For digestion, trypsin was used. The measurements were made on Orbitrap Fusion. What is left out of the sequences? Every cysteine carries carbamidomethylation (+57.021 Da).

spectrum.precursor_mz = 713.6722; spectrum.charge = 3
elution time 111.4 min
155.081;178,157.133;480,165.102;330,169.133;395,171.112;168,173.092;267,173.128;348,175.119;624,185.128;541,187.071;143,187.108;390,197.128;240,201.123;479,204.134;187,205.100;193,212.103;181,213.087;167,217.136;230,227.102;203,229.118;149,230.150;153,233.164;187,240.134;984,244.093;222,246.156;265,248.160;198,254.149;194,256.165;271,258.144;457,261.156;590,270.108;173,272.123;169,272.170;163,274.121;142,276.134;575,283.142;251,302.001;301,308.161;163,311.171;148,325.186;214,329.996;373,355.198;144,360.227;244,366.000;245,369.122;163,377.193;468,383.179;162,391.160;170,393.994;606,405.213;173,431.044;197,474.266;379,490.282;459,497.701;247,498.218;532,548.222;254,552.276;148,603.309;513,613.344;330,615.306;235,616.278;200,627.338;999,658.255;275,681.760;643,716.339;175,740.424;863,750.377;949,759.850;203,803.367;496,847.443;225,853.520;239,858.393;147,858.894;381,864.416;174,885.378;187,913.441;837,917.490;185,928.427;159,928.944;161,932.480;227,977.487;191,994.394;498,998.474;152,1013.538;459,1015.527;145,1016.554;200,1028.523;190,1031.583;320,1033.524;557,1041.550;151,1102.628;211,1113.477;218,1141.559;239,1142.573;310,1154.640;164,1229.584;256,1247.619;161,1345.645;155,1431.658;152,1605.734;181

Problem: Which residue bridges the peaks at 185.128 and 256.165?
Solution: A residue mass of 71.037, that of alanine (A), matches the observed gap of 71.037.

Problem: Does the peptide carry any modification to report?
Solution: No, there is none to report.

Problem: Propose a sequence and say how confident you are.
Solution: ALAAECPDGIDIYFENVGGK - 0.99

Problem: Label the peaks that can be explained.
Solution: 204.134 [y2]; 261.156 [y3]; 360.227 [y4]; 474.266 [y5]; 603.309 [y6]; 750.377 [y7]; 913.441 [y8]; 1141.559 [y10]; 185.128 [b2]; 256.165 [b3]; 616.278 [b6]; 885.378 [b9]; 187.108 [y2-NH3]; 157.133 [a2]; 270.108 [int. PDG]; 272.123 [int. AAE]; 391.160 [int. FEN]; 498.218 [int. PDGID]
Likely interfering peptide: GSIFQSSSDSECIIHLMAR (3+, m/z 713.34): 175.119 [y1]; 246.156 [y2]; 258.144 [b3]; 377.193 [y3]; 405.213 [b4]; 490.282 [y4]; 627.338 [y5]; 740.424 [y6]; 1013.538 [y8]; 1142.573 [y9]; 1605.734 [y14]